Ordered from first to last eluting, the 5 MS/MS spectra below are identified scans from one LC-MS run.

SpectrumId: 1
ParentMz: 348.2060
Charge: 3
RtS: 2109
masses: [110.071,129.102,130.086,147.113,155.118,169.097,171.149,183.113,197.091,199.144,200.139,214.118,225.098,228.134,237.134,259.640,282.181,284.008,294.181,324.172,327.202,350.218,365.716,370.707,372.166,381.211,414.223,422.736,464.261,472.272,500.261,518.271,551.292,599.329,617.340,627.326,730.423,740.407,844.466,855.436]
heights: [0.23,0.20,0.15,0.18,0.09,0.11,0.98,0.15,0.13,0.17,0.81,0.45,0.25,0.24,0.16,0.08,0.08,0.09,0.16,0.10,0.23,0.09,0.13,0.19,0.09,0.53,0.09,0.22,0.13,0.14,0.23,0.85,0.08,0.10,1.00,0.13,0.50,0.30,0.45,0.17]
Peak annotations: 147.113 -> y1 +K, 294.181 -> y2 +F, 381.211 -> y3 +S, 518.271 -> y4 +H, 259.640 -> y4++, 617.340 -> y5 +V, 730.423 -> y6 +L, 365.716 -> y6++, 844.466 -> y7 +N, 422.736 -> y7++, 472.272 -> y8++ +V, 199.144 -> b2 +VV, 129.102 -> y1-H2O, 130.086 -> y1-NH3, 500.261 -> y4-H2O, 599.329 -> y5-H2O, 414.223 -> y7-NH3++, 171.149 -> a2, 200.139 -> internal-NL-CO, 214.118 -> internal-VN, 225.098 -> internal-HS, 228.134 -> internal-NL, 237.134 -> internal-VH, 327.202 -> internal-VNL, 350.218 -> internal-LVH, 372.166 -> internal-HSF, 464.261 -> internal-NLVH, 110.071 -> Imm-H
Candidate peptides:
1. VVNLVHSFK | high
Intensity explained: 85%
Cleavages seen: 8 of 8
Order taken from the database: none

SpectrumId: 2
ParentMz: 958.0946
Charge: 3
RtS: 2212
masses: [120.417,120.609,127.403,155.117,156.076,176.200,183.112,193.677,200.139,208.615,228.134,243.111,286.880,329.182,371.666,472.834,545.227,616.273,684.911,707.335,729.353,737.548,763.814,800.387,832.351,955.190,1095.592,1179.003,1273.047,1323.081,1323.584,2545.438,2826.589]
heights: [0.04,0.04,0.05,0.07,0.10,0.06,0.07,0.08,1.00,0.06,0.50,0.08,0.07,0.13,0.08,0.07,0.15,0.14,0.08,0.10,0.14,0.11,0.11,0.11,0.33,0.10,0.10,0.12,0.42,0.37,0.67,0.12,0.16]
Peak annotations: 156.076 -> y1 +H, 243.111 -> y2 +S, 545.227 -> y5 +SSQ, 616.273 -> y6 +A, 729.353 -> y7 +L, 800.387 -> y8 +A, 1323.081 -> y24++, 228.134 -> b2 +NI, 329.182 -> b3 +T, 763.814 -> b13-H2O++, 200.139 -> a2, 1323.584 -> y24++ isotope
Candidate peptides:
1. NITSTDSSYQM(+15.99)YHQSEALALASSQSH | fairly high
Intensity explained: 60%
Cleavages seen: 8 of 25
Order taken from the database: N1-I2, S4-L18, S22-Q24

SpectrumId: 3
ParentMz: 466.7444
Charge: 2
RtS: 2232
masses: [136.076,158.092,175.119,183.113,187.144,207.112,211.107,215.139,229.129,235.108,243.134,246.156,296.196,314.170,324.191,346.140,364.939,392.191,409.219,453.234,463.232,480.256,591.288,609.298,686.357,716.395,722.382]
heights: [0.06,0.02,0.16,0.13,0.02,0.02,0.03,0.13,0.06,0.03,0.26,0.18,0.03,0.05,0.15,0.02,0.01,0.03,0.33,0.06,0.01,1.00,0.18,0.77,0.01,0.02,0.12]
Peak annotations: 175.119 -> y1 +R, 246.156 -> y2 +A, 409.219 -> y3 +Y, 480.256 -> y4 +A, 609.298 -> y5 +E, 722.382 -> y6 +L, 211.107 -> b2 +(-17.03)-QV, 324.191 -> b3 +L, 453.234 -> b4 +E, 158.092 -> y1-NH3, 229.129 -> y2-NH3, 392.191 -> y3-NH3, 463.232 -> y4-NH3, 591.288 -> y5-H2O, 183.113 -> a2, 296.196 -> a3, 207.112 -> internal-AY-CO, 215.139 -> internal-LE-CO, 235.108 -> internal-AY, 243.134 -> internal-LE, 314.170 -> internal-LEA, 136.076 -> Imm-Y
Candidate peptides:
1. (-17.03)-QVLEAYAR | high
Intensity explained: 98%
Cleavages seen: 6 of 7
Order taken from the database: Q1-V2

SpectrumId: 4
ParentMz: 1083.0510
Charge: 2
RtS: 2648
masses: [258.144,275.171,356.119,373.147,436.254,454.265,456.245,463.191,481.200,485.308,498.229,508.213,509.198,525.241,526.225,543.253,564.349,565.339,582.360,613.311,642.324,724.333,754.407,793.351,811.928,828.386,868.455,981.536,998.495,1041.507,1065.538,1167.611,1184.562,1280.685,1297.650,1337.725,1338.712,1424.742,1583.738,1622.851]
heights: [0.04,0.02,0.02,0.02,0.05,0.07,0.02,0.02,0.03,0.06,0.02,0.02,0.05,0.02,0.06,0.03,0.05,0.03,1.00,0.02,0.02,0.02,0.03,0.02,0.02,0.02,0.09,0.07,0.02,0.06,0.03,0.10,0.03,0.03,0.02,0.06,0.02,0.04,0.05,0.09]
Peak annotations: 275.171 -> y2 +QK, 485.308 -> y4 +PL, 582.360 -> y5 +P, 754.407 -> y7 +GD, 868.455 -> y8 +N, 981.536 -> y9 +I, 1167.611 -> y10 +W, 1280.685 -> y11 +L, 1337.725 -> y12 +G, 1424.742 -> y13 +S, 1622.851 -> y15 +PT, 811.928 -> y15++, 258.144 -> b3 +GLS, 543.253 -> b6 +GNN, 828.386 -> b9 +PTS, 998.495 -> b11 +GL, 1184.562 -> b12 +W, 1297.650 -> b13 +I, 1583.738 -> b16 +NGD, 565.339 -> y5-NH3, 525.241 -> b6-H2O, 526.225 -> b6-NH3, 724.333 -> b8-NH3, 373.147 -> internal-SGNN, 436.254 -> internal-PPLQ, 456.245 -> internal-PTSGL, 642.324 -> internal-PTSGLW
Candidate peptides:
1. GLSGNNPTSGLWINGDPPLQK | high
Intensity explained: 83%
Cleavages seen: 12 of 20
Order taken from the database: G1-S3, G4-N6, P7-T8, G15-D16, P18-L19, Q20-K21

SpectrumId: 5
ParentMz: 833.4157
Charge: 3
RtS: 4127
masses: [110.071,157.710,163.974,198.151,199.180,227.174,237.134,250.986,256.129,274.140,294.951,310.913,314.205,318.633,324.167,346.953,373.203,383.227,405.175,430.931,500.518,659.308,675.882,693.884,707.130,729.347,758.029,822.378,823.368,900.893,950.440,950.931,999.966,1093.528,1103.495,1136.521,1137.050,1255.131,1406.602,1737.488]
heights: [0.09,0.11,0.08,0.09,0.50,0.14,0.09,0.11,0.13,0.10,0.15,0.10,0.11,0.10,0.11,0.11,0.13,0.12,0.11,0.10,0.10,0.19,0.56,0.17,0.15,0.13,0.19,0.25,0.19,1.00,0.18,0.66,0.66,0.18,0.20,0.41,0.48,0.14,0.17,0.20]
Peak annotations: 659.308 -> y5, 822.378 -> y6 +Y, 1103.495 -> y9 +SGH, 1406.602 -> y12 +SSE, 900.893 -> y16++, 950.440 -> y17++ +V, 999.966 -> y18++ +V, 1136.521 -> y21++ +SSV, 227.174 -> b2 +LL, 314.205 -> b3 +S, 823.368 -> y15-H2O++, 383.227 -> b4-H2O, 199.180 -> a2, 237.134 -> internal-VH, 256.129 -> internal-SSV-H2O, 274.140 -> internal-SSV, 324.167 -> internal-VHS, 110.071 -> Imm-H
Candidate peptides:
1. LLSSVVVHSGISSESGHYYSYAR | fairly high
Intensity explained: 53%
Cleavages seen: 9 of 22
Order taken from the database: S4-V5, H8-I11, S12-E14, S15-H17, Y19-R23

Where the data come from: The biological source of the sample is Homo sapiens. Fragmentation | HCD.